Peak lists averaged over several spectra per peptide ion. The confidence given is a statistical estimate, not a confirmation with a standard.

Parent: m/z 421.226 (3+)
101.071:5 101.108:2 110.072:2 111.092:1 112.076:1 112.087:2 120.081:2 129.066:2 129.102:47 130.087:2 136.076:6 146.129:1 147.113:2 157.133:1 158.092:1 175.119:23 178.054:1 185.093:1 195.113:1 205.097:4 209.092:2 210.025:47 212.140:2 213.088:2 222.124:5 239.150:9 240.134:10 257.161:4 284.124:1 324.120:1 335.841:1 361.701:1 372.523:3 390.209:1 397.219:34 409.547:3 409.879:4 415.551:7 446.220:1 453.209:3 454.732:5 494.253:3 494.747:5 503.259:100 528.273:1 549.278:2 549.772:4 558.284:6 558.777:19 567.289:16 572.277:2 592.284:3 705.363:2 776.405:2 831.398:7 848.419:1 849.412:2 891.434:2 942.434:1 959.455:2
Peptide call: KQPDAIRYDR - high
Molecular formula: C54H88N18O17; Monoisotopic mass: 1260.6575 Da; Explained intensity: 64%
Peaks accounted for:
503.259,y8++
397.219,y6++
175.119,y1
558.777,y9-NH3++
567.289,y9++
240.134,b2-NH3
239.150,b2-H2O
415.551,precursor-NH3+++
558.284,y9-H2O++
136.076,Y immonium
494.747,y8-NH3++
454.732,y7++
101.071,Q immonium
257.161,b2
453.209,y3
592.284,y4-NH3
494.253,y8-H2O++
112.087,R-NH3 immonium
891.434,y7-NH3
213.088,internal PD
120.081,b2-H2O++
705.363,y5-NH3
776.405,y6-NH3
101.108,a1
284.124,internal PDA
158.092,y1-NH3
185.093,internal PD-CO
446.220,y7-NH3++
361.701,y5++
335.841,y8+++

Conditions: Source organism: Escherichia coli. Method used for fragmentation: HCD.